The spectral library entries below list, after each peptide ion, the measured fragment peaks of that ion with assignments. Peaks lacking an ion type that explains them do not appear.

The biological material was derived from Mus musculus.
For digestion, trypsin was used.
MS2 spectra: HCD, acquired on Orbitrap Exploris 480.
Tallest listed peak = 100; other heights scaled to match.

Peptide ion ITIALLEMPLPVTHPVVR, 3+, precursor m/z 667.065
157.134 6 int(IA-CO)
175.119 5 y1
183.149 16 int(PL-CO)
185.129 17 int(IA)
187.144 20 a2
197.129 16 b2-H2O
199.181 6 int(LL-CO)
211.144 12 int(PL)
215.139 31 b2
227.176 8 int(LL)
233.095 4 int(EM-CO)
243.135 18 int(LE)
261.090 6 int(EM)
286.177 16 int(TIA)
298.213 17 int(IAL)
310.213 27 b3-H2O
328.223 7 b3
340.132 3 int(EMP-H2O)
342.183 8 int(MPL)
356.217 11 int(LLE)
358.144 4 int(EMP)
371.268 6 a4
374.175 4 int(LEM)
381.249 15 b4-H2O
399.260 29 b4
427.254 9 int(ALLE)
452.772 69 y8²⁺
470.310 18 y4
471.228 4 int(LEMP)
484.353 5 a5
487.257 3 int(LLEM)
494.334 12 b5-H2O
509.316 9 y9²⁺
512.345 11 b5
557.840 47 y10²⁺
607.360 7 y5
623.363 32 y11²⁺
678.881 5 y12-H2O²⁺
679.378 6 y12-NH3²⁺
687.887 10 y12²⁺
708.417 15 y6
736.462 4 b7-H2O
744.424 16 y13²⁺
800.969 9 y14²⁺
801.472 10 y14²⁺ isotope
807.483 6 y7
836.484 7 y15²⁺
836.986 8 y15²⁺ isotope
893.022 3 y16²⁺
904.537 100 y8
1017.624 10 y9
1114.675 69 y10
1245.720 9 y11
1374.742 7 y12
Probability: 99%

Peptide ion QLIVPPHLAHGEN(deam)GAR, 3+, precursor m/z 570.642
110.071 11 immonium H
175.119 13 y1
214.155 16 a2
224.140 10 b2-H2O
242.150 12 b2
303.178 11 y3
337.222 5 b3-H2O
338.208 10 b3-NH3
355.235 7 b3
384.228 4 b7-H2O²⁺
418.200 5 y4
436.290 3 b4-H2O
531.756 18 y10²⁺
564.637 19 precursor-H2O³⁺
580.283 22 y11²⁺
604.263 6 y6
628.811 100 y12²⁺
678.340 13 y13²⁺
734.880 4 y14²⁺
741.331 8 y7
812.359 11 y8
925.445 6 y9
1062.500 4 y10
1159.567 7 y11
Probability: 98%

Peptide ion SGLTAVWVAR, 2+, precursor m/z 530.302
145.061 10 b2
159.093 9 immonium W
175.120 21 y1
246.156 7 y2
258.145 18 b3
341.183 13 b4-H2O
345.225 11 y3
359.192 13 b4
412.218 7 b5-H2O
430.231 9 b5
630.373 59 y5
701.410 80 y6
802.458 100 y7
Probability: 99%

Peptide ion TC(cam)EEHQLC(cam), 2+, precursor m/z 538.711
110.072 14 immonium H
133.043 39 immonium C(cam)
179.049 100 y1
234.092 12 a2
262.086 29 b2
292.133 14 y2
393.148 15 b6²⁺
396.153 13 int(EEH)
488.183 15 y7²⁺
524.212 20 int(EEHQ)
529.704 15 precursor-H2O²⁺
530.190 14 precursor-NH3²⁺
657.226 16 b5
686.299 13 y5
785.286 30 b6
797.326 16 y6-H2O
798.317 13 y6-NH3
815.335 31 y6
898.374 17 b7
975.374 10 y7
Probability: 99%